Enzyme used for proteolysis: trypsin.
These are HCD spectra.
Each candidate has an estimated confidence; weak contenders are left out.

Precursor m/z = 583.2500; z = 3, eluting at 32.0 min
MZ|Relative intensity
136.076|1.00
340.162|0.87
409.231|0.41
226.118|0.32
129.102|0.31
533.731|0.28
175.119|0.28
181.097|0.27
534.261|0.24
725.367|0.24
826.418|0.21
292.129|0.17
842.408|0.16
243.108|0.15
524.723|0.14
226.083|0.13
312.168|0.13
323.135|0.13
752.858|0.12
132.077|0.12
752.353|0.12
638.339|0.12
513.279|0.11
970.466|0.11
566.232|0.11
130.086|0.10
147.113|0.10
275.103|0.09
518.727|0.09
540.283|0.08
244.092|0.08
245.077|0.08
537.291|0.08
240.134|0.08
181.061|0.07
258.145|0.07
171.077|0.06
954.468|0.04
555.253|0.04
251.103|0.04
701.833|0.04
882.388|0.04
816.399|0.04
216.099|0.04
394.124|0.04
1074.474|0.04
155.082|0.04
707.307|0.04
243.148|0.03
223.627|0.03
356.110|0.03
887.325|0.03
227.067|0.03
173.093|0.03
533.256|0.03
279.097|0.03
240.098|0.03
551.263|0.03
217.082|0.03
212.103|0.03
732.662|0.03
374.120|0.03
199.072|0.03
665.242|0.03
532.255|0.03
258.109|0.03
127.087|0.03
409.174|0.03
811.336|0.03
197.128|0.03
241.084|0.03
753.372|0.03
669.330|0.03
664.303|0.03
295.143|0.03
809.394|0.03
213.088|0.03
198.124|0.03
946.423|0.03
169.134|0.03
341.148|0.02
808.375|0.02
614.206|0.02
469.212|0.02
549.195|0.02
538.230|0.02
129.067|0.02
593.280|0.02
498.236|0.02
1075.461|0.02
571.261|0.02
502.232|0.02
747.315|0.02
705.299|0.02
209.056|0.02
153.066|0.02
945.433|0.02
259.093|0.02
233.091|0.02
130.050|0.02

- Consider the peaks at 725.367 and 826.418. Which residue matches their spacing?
  A residue mass of 101.048, that of threonine (T), matches the observed gap of 101.051.

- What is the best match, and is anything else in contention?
  YQEDEEQTSTQPHR (fairly confident, 90%)

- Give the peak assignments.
  136.076 -> immonium Y, 175.119 -> y1, 275.103 -> b2-NH3, 292.129 -> b2, 356.110 -> int EDE-H2O, 374.120 -> int EDE, 409.231 -> y3, 533.256 -> y9-H2O²⁺, 537.291 -> y4, 638.339 -> y5, 664.303 -> y11²⁺, 665.242 -> b5, 725.367 -> y6, 809.394 -> y7-NH3, 826.418 -> y7, 954.468 -> y8

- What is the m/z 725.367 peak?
  That peak, m/z 725.367, is y6: the last 6 residues (STQPHR), charge 1+.

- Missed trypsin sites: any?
  No, none.